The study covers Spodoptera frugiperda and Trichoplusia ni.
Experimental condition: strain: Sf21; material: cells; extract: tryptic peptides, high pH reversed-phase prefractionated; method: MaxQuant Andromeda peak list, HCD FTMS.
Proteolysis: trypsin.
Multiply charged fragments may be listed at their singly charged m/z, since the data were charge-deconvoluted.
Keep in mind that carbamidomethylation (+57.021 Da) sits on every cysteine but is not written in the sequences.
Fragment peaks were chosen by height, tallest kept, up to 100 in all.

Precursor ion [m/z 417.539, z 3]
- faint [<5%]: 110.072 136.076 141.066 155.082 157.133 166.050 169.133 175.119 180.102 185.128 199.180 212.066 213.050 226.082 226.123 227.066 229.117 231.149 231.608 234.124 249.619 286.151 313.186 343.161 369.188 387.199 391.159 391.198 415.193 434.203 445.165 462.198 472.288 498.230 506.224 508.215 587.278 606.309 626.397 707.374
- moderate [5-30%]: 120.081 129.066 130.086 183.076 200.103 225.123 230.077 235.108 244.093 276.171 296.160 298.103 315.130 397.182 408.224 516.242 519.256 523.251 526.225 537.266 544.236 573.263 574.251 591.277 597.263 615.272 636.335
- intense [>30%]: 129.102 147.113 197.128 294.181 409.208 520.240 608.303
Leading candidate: EREEALDNFK
Chance of being right: 99%
Modified residues: none; Formula: C53H83N15O20; Theoretical neutral mass: 1249.5939 Da; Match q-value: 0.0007; Order not shown by the fragments: E1-R2
Fragment annotation: imm. F 120.081, y1-H2O 129.102, y1-NH3 130.086, y1 147.113, y2-H2O 276.171, b2 286.151, y2 294.181, int. LDN 343.161, a3 387.199, y3-NH3 391.198, b3-H2O 397.182, y3 408.224, b3 415.193, y4-NH3 506.224, a4 516.242, y4 523.251, b4-H2O 526.225, b4 544.236, a5 587.278, b5-H2O 597.263, b5 615.272, y5 636.335, y6 707.374